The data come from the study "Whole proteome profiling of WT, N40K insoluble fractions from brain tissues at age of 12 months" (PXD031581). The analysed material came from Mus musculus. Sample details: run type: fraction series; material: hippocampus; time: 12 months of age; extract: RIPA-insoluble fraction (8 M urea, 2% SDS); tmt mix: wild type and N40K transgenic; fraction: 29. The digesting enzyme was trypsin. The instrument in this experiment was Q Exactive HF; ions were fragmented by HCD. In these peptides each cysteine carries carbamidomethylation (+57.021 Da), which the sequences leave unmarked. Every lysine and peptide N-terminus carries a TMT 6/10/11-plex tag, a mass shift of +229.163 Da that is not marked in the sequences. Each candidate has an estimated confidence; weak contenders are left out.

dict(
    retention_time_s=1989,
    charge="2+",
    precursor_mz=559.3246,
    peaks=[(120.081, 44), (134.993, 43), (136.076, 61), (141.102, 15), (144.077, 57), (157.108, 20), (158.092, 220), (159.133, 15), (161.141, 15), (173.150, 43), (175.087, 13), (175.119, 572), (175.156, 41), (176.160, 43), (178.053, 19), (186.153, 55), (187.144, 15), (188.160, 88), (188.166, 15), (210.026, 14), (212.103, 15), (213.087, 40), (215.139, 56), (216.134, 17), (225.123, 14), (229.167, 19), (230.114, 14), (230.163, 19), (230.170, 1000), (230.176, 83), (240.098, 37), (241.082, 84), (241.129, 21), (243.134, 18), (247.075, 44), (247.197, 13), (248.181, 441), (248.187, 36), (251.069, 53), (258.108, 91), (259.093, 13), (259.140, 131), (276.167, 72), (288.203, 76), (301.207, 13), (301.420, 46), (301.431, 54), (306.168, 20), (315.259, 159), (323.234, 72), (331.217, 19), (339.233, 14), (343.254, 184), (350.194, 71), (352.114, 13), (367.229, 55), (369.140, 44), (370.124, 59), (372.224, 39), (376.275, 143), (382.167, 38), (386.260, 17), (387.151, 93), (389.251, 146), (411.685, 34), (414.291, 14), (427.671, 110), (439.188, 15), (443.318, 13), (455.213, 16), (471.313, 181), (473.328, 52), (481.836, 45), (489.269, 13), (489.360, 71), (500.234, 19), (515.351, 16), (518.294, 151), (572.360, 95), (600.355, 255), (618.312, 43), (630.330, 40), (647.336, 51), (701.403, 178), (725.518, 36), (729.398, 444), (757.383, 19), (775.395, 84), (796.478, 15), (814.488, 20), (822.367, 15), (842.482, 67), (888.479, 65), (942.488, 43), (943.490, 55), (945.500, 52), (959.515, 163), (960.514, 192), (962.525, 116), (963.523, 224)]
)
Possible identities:
1. IQEELTR	tentative, 50%
2. LQEELTR	tentative, 50%
I/L variants: identical fragment masses.
Fragment matches under the best match:
  157.108 y1-H2O
  158.092 y1-NH3
  175.119 y1
  230.170 cleaved tag
  259.140 y2-NH3
  276.167 y2
  315.259 a1
  343.254 b1
  369.140 int. QEE-H2O
  372.224 y3-NH3
  387.151 int. QEE
  389.251 y3
  443.318 a2
  471.313 b2
  500.234 int. QEEL
  518.294 y4
  572.360 a3
  600.355 b3
  647.336 y5
  701.403 a4
  729.398 b4
  757.383 y6-H2O
  775.395 y6
  814.488 a5
  842.482 b5